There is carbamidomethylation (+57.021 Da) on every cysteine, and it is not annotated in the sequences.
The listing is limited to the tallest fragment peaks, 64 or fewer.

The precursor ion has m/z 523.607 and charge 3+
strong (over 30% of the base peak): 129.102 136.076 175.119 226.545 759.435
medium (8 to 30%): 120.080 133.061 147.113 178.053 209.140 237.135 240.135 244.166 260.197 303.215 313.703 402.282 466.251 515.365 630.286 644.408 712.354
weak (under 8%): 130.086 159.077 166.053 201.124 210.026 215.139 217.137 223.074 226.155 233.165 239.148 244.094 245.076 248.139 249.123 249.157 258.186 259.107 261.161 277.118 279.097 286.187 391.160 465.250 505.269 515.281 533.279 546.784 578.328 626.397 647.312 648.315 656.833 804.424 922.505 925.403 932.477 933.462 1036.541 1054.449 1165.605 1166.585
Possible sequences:
- KQFENYDELVKR: 99%
Mods: none
Matched intensity: 52%
Bond coverage: 9 of 11
Source protein: DNA mismatch repair protein MutL (Ferpe_1971, H9UES6)
Location: 310-321
Organism: Fervidobacterium pennivorans
Neutral mass: 1567.799 Da
Order not fixed by the main ion series: K1-Q2, F3-E4
Fragment matches: b2-H2O²⁺ (120.080); imm. Y (136.076); y1 (175.119); b2-H2O (239.148); b2-NH3 (240.135); int. EN (244.094); int. DE (245.076); int. FE-CO (249.123); y4²⁺ (258.186); int. FE-H2O (259.107); int. FE (277.118); int. YD (279.097); y2-NH3 (286.187); y2 (303.215); y5-H2O²⁺ (313.703); int. FEN (391.160); y3 (402.282); y4 (515.365); b4 (533.279); y5-H2O (626.397); b5-NH3 (630.286); y5 (644.408); b5 (647.312); y10-NH3²⁺ (648.315); y10²⁺ (656.833); y11-NH3²⁺ (712.354); y6 (759.435); y7 (922.505); b7 (925.403); y8 (1036.541); b8 (1054.449)

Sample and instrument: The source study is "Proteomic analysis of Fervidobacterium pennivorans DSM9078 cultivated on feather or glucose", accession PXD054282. Sample species: Fervidobacterium pennivorans DSM 9078. The sample: strain: DSM 9078; genome: CP003260. The peptides come from proteins digested with trypsin. Which instrument? Orbitrap Exploris 480.